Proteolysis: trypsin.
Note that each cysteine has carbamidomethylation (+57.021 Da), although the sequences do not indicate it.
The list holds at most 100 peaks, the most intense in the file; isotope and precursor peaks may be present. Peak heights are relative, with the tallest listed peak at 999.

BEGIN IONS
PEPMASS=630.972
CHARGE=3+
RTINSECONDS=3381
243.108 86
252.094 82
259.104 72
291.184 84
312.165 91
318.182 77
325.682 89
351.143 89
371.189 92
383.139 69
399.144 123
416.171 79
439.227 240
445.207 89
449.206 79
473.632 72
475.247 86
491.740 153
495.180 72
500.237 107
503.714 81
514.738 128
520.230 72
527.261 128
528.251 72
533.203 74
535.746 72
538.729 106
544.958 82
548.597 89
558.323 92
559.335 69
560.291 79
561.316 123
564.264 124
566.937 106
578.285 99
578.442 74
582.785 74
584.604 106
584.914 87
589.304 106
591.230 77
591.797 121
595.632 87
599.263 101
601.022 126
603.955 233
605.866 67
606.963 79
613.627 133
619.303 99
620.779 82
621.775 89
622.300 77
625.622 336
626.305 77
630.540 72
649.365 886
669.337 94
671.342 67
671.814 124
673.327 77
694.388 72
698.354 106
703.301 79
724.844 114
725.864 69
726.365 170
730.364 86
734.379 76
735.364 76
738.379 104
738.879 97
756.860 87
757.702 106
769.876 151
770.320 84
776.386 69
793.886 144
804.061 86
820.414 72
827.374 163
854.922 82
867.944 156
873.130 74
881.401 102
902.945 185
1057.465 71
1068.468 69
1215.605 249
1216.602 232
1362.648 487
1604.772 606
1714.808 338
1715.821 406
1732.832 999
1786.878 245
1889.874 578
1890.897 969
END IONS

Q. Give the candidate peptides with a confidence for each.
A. SAQELFHENWPIYTR
Chance of being right: 0.99
Alternatives: n/a

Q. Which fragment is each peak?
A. 439.227 [y3 +YTR], 649.365 [y5 +PI], 475.247 [y7 2+ +NW], 1215.605 [y9 +HE], 1362.648 [y10 +F], 738.379 [y11 2+ +L], 1604.772 [y12 +E], 1732.832 [y13 +Q], 578.285 [y13 3+], 416.171 [b4], 621.775 [b10 2+], 673.327 [y10-NH3 2+], 793.886 [y12-H2O 2+], 1714.808 [y13-H2O], 1715.821 [y13-NH3], 399.144 [b4-NH3], 520.230 [b9-NH3 2+], 1890.897 [precursor], 371.189 [int QEL], 527.261 [int ELFH], 738.879 [y11 2+ M+1], 1216.602 [y9 M+1]